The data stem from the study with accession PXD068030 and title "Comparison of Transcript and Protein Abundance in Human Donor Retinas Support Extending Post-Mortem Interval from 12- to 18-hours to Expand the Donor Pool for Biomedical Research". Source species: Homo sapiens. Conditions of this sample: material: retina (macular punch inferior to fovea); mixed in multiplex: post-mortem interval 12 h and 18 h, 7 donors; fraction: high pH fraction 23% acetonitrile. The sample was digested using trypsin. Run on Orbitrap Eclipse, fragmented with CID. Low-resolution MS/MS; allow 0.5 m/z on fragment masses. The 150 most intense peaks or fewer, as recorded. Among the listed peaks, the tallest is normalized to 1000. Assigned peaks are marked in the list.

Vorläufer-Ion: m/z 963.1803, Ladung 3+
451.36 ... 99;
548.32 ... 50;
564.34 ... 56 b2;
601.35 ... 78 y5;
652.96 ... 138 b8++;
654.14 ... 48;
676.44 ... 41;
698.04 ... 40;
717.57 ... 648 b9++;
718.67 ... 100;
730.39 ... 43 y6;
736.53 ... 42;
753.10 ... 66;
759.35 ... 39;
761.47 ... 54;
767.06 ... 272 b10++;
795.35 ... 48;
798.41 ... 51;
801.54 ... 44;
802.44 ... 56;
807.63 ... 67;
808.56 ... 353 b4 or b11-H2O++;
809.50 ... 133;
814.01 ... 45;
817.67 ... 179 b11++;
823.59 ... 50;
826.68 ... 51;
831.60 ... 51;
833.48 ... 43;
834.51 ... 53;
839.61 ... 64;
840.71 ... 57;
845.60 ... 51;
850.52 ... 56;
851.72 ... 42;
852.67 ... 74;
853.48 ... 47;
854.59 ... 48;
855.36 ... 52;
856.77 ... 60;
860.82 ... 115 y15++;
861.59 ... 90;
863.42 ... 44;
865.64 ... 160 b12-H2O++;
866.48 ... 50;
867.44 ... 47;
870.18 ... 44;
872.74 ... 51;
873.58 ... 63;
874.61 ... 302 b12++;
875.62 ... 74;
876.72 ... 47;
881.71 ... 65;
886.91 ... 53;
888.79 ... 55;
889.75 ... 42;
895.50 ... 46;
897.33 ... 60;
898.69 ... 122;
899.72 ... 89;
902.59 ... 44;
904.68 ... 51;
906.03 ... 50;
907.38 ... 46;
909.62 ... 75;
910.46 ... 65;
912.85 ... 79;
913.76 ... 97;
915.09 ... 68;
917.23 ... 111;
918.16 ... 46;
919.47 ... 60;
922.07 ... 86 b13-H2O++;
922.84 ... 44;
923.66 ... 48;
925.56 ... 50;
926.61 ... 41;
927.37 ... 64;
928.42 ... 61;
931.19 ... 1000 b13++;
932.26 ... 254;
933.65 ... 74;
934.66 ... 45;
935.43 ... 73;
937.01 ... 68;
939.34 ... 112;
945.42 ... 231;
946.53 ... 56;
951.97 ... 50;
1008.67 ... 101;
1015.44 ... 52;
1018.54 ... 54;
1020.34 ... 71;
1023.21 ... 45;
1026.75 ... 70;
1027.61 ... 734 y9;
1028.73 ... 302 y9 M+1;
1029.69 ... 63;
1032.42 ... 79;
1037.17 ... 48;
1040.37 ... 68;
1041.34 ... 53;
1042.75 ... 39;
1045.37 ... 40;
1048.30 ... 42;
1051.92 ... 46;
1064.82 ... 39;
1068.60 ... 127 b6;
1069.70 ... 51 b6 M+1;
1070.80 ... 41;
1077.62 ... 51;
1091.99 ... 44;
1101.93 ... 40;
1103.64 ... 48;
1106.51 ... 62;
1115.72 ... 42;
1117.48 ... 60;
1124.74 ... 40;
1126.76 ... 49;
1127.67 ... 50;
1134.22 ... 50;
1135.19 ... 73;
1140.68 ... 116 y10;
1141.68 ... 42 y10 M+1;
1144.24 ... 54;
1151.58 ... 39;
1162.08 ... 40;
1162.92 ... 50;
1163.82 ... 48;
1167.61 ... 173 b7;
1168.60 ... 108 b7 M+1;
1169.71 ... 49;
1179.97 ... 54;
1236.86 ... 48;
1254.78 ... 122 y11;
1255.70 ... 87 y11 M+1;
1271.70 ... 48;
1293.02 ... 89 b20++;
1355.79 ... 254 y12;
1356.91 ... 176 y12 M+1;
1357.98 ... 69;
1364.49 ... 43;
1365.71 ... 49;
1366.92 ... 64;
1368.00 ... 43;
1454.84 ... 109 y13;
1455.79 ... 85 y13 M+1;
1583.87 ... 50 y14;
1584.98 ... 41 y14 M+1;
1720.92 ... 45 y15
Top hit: (tmtpro)-MQEDFLVHEVTNLPVTEALIER, probability 0.99
Calculated mass: 2886.5122 Da; Cleavages seen: 12 of 21; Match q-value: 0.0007; Protein's organism: Homo sapiens; Observed mass: 2886.519 Da; Specificity: one end was not made by the enzyme; Residues the ladder does not order: M1-Q2, E3-L6, P14-T16, A18-I20, E21-R22